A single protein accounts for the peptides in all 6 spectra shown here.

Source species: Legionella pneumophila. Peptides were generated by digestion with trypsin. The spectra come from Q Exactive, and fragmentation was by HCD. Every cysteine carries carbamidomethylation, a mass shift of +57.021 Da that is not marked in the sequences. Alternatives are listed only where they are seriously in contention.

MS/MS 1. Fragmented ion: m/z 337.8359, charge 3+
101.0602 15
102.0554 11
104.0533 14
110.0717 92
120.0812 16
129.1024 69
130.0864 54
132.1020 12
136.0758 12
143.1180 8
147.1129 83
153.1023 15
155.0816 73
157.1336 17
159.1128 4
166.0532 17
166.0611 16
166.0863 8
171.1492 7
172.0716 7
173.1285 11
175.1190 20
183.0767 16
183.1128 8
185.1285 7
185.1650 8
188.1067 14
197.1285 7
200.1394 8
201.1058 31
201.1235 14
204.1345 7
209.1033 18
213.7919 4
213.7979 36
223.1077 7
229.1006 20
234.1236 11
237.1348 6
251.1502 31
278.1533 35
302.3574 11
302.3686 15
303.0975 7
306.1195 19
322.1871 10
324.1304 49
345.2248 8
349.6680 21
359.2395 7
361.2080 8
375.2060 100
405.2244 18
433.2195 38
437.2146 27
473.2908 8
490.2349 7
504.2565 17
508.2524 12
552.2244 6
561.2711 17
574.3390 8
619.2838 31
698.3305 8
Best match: EAIHADPMK
Certainty: 0.99
Interpreted peaks: 375.21 y3, 110.07 imm H, 147.11 y1, 129.10 y1-H2O, 130.09 y1-NH3, 324.13 int. HAD, 433.22 b4-H2O, 278.15 y2, 201.11 int. PM-CO, 619.28 b6-H2O, 251.15 int. IH, 437.21 int. IHAD, 349.67 y6²⁺, 229.10 int. PM, 209.10 int. HA, 504.26 b5-H2O, 157.13 int. AI-CO, 561.27 y5, 183.08 b2-H2O, 104.05 imm M, 188.11 y3²⁺, 102.06 a1, 322.19 int. AIH, 698.33 y6, 490.23 y4, 185.13 int. AI

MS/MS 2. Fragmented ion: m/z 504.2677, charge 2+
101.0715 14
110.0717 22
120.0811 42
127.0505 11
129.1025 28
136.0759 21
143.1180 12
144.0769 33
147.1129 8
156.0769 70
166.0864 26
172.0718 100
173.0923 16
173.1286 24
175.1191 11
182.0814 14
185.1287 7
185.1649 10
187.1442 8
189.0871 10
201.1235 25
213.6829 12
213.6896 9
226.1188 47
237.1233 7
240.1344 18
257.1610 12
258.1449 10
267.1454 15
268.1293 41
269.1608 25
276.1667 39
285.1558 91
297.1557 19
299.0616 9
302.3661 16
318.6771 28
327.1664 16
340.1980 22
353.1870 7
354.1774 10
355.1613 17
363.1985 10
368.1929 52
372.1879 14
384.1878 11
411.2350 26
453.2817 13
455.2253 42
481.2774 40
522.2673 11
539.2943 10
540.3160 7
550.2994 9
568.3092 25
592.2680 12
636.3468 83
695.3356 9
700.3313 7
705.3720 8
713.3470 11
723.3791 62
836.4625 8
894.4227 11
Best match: NGLSPQAAIH
Certainty: 0.99
Interpreted peaks: 172.07 b2, 285.16 b3, 636.35 y6, 156.08 y1, 723.38 y7, 368.19 int. PQAA, 226.12 int. PQ, 268.13 b3-NH3, 481.28 int. PQAAI, 144.08 a2, 318.68 y6²⁺, 411.24 y4, 201.12 int. LS, 269.16 y2, 173.13 int. LS-CO, 340.20 y3, 110.07 imm H, 297.16 int. PQA, 240.13 int. GLS-H2O, 355.16 b4-NH3, 267.15 b3-H2O, 372.19 b4, 101.07 imm Q, 257.16 a3, 384.19 int. SPQA, 522.27 y5-NH3, 539.29 y5, 258.14 int. GLS, 354.18 b4-H2O, 705.37 y7-H2O, 836.46 y8, 353.19 y7-H2O²⁺, 185.13 int. AI

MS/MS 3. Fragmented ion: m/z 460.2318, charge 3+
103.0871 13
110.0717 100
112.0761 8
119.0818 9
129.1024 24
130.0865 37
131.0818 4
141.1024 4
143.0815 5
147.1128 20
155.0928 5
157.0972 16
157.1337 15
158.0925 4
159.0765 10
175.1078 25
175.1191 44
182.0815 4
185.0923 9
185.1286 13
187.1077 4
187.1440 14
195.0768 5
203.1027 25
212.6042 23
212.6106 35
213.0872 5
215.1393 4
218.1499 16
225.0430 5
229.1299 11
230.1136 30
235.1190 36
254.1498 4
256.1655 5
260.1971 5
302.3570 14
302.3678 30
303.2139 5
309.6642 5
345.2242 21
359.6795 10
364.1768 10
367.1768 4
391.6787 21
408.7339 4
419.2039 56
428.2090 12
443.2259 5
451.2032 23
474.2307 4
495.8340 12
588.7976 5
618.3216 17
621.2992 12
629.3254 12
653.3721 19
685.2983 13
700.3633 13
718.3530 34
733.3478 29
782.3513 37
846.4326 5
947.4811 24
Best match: TTTQTIN[Deamidated]GEEKR
Certainty: 0.99
Interpreted peaks: 175.12 y1, 733.35 y6, 203.10 b2, 175.11 a2, 947.48 y8, 618.32 y5, 185.09 b2-H2O, 846.43 y7, 303.21 y2, 309.66 y5²⁺, 588.80 y10²⁺, 158.09 y1-NH3, 367.18 y6²⁺

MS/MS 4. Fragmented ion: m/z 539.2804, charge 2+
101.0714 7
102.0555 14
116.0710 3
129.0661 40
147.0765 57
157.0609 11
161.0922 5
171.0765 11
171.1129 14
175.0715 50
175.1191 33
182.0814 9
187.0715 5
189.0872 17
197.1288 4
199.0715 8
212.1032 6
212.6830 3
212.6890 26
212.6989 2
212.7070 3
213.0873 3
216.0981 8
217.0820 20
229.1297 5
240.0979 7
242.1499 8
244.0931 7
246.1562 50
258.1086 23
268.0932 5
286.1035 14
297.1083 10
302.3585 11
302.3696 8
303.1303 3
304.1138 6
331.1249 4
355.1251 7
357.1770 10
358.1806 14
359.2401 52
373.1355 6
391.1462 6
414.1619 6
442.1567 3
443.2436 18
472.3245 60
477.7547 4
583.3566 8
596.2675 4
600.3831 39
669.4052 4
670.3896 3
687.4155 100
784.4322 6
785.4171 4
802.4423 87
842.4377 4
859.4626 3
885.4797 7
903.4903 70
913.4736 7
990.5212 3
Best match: SSTDSQLLAR
Certainty: 0.99
Interpreted peaks: 687.42 y6, 802.44 y7, 903.49 y8, 472.32 y4, 147.08 a2, 359.24 y3, 246.16 y2, 175.07 b2, 600.38 y5, 175.12 y1, 258.11 b3-H2O, 217.08 int. TD, 443.24 y8-H2O²⁺, 189.09 int. ST, 286.10 int. STD-H2O, 171.08 int. ST-H2O, 157.06 b2-H2O, 199.07 int. TD-H2O, 583.36 y5-NH3, 216.10 int. SQ, 242.15 int. QL, 101.07 imm Q, 885.48 y8-H2O, 784.43 y7-H2O, 304.11 int. STD, 373.14 b4-H2O, 391.15 b4, 161.09 int. ST-CO, 229.13 y2-NH3, 785.42 y7-NH3, 669.41 y6-H2O, 331.12 int. DSQ, 670.39 y6-NH3, 990.52 y9

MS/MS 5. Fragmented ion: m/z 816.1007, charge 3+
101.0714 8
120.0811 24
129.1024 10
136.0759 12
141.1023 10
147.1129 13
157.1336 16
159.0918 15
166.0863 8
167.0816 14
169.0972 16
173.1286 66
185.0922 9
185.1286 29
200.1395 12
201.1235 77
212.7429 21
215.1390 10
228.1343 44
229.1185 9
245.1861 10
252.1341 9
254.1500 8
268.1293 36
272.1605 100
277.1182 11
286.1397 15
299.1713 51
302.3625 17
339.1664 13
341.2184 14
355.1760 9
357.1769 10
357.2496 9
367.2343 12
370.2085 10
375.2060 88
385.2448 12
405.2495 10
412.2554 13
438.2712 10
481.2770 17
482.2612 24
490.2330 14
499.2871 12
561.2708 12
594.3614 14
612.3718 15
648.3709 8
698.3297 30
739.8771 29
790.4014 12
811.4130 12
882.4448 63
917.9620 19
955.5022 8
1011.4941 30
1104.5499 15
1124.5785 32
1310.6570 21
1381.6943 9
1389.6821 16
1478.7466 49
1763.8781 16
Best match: TVALNLAPSTPAWLEAIHADPMK
Certainty: 0.99
Interpreted peaks: 272.16 b3, 375.21 y3, 201.12 b2, 173.13 a2, 882.44 y8, 299.17 int. ALN, 1478.75 y13, 228.13 int. LN, 268.13 int. PST-H2O, 1124.58 y10, 1011.49 y9, 698.33 y6, 739.88 y13²⁺, 185.13 int. AL, 482.26 b5-NH3, 1310.66 y11, 917.96 y17²⁺, 481.28 b5-H2O, 157.13 int. AL-CO, 1763.88 y16, 169.10 int. AP, 286.14 int. PST, 159.09 imm W, 612.37 b6, 490.23 y4, 341.22 int. LNL, 167.08 int. PS-H2O, 594.36 b6-H2O, 412.26 int. ALNL, 147.11 y1, 790.40 y14²⁺, 385.24 b4, 499.29 b5, 561.27 y5, 367.23 b4-H2O, 811.41 y7, 200.14 int. LN-CO, 357.18 int. APST, 141.10 int. AP-CO, 129.10 y1-H2O, 1381.69 y12, 355.18 int. PAW, 357.25 a4, 185.09 int. PS, 254.15 b3-H2O

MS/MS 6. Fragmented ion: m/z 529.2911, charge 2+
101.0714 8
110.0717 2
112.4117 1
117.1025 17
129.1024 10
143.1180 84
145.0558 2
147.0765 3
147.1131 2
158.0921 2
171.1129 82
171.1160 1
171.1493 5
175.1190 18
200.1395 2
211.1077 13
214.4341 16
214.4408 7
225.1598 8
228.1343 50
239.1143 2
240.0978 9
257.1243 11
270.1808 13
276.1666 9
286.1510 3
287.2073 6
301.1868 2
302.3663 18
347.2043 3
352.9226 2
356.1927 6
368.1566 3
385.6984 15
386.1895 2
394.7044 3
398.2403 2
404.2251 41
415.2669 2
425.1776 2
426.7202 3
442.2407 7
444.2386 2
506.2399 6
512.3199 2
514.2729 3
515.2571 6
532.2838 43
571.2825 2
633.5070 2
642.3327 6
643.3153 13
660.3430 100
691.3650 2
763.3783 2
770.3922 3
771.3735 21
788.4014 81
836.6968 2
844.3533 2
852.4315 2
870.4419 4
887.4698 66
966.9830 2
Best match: AVVQQQGATR
Certainty: 0.99
Interpreted peaks: 660.34 y6, 143.12 a2, 171.11 b2, 788.40 y7, 887.47 y8, 228.13 int. VQ, 532.28 y5, 404.23 y4, 771.37 y7-NH3, 175.12 y1, 385.70 y7-H2O²⁺, 643.32 y6-NH3, 270.18 b3, 257.12 int. QQ, 276.17 y2, 101.07 imm Q, 356.19 int. VQQ, 642.33 y6-H2O, 515.26 y5-NH3, 870.44 y8-NH3, 770.39 y7-H2O, 347.20 y3, 394.70 y7²⁺, 514.27 y5-H2O, 200.14 int. VQ-CO, 386.19 y7-NH3²⁺, 398.24 b4, 444.24 y8²⁺, 158.09 y1-NH3

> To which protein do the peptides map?
Protein translocase subunit SecD (secD, A0A128WSD9).

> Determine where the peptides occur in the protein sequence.
SSTDSQLLAR (78-87), TVALNLAPSTPAWLEAIHADPMK (99-121), EAIHADPMK (113-121), AVVQQQGATR (246-255), TTTQTINGEEKR (375-386), NGLSPQAAIH (535-544).

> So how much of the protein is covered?
65 of 618 residues covered (11%).